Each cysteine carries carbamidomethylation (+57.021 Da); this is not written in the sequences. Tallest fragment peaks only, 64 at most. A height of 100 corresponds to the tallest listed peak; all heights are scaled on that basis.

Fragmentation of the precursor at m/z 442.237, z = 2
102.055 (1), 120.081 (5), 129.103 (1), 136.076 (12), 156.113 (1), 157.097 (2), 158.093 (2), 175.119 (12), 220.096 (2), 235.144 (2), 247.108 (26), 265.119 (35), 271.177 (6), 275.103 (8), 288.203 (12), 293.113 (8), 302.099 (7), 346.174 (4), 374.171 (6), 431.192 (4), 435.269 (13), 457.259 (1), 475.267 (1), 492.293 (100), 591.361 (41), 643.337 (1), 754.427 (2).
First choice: EYVGFIR
Probability correct: 0.99
Mods: none; Chemical formula: C42H62N10O11; Theoretical neutral mass: 882.4600 Da; Bond coverage: 6 of 6; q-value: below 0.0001; Protein match: Protein translocase subunit SecY (secY, A0A3Q8CB28); Residues: 425-431; Organism: Liquorilactobacillus hordei; Precursor neutral mass: 882.459 Da
Peak labels:
102.055,a1
120.081,imm(F)
129.103,internal-VG-28
136.076,imm(Y)
157.097,internal-VG
158.093,y1-17
175.119,y1
265.119,a2
271.177,y2-17
275.103,b2-18
288.203,y2
293.113,b2
374.171,b3-18
431.192,b4-18
435.269,y3
475.267,y4-17
492.293,y4
591.361,y5
754.427,y6

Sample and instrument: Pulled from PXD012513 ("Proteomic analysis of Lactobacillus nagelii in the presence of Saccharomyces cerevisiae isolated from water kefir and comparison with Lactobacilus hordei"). The sample: organism: Liquorilactobacillus hordei; strain: TMW 1.1822; material: whole culture cells; treatment: none (single culture); time: 10 hour; medium: water kefir medium. Protein cleavage by trypsin. Acquired on Q Exactive HF with HCD.